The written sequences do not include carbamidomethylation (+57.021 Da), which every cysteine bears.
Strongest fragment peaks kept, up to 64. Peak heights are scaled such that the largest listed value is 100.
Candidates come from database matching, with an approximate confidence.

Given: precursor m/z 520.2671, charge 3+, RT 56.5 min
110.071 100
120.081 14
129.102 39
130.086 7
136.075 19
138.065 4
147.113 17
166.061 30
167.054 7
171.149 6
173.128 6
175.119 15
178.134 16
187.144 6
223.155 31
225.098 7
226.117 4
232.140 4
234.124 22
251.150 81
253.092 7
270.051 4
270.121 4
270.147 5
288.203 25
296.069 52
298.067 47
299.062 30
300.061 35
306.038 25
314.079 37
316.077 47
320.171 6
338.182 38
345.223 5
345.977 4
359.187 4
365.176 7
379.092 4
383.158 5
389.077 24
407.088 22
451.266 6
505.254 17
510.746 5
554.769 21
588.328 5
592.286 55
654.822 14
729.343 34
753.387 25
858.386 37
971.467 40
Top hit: LHSLHLEHSCLGR [almost certain]
Mass error: -2.5 ppm
Matched intensity: 46%
Bonds covered: 11 of 12
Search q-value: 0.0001
Matched peaks:
110.071: immonium H
175.119: y1
223.155: a2
225.098: HS internal
232.140: y2
251.150: b2
320.171: b3-H2O
338.182: b3
345.223: y3
365.176: y6²⁺
451.266: b4
505.254: y4
554.769: y9²⁺
588.328: b5
592.286: y5
654.822: y11²⁺
729.343: y6
858.386: y7
971.467: y8

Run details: Peptides were generated by digestion with trypsin. The spectra were recorded on Q Exactive Plus.